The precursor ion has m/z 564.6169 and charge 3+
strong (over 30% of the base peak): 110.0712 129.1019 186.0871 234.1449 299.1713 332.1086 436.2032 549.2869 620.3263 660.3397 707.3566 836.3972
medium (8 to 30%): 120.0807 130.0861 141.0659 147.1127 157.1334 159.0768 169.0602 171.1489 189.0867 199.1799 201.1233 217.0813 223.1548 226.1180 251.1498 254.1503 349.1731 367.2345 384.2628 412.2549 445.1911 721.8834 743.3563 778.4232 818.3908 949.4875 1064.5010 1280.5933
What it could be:
  ANLISEDIESAISDSK	firm
Modified residues: none
Formula: C70H118N18O30
Precursor error: +1.6 ppm
Matched intensity: 78%
Cleavages seen: 13 of 15
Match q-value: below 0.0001
Precursor neutral mass: 1690.829 Da
Order not shown by the fragments: A1-N2, S5-E6
Fragment matches: {"147.1127": "y1", "234.1449": "y2", "349.1731": "y3", "436.2032": "y4", "549.2869": "y5", "620.3263": "y6", "707.3566": "y7", "836.3972": "y8", "949.4875": "y9", "1064.5010": "y10", "1280.5933": "y12", "186.0871": "b2", "299.1713": "b3", "412.2549": "b4", "743.3563": "b7", "129.1019": "y1-H2O", "130.0861": "y1-NH3", "818.3908": "y8-H2O", "169.0602": "b2-NH3", "384.2628": "a4", "141.0659": "int SA-H2O", "159.0768": "int SA", "189.0867": "int SE-CO", "201.1233": "int IS", "217.0813": "int SE", "332.1086": "int SED", "445.1911": "int ISED"}

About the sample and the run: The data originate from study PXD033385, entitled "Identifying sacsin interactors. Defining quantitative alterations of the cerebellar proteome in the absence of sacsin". The study covers Homo sapiens and Mus musculus. Sample conditions: strain: C57BL/6; material: cerebellum; genotype: Sacs knockout; extract: whole tissue lysate (8 M urea); method: Orbitrap Exploris 480. Proteolysis: trypsin. The fragmentation method was HCD.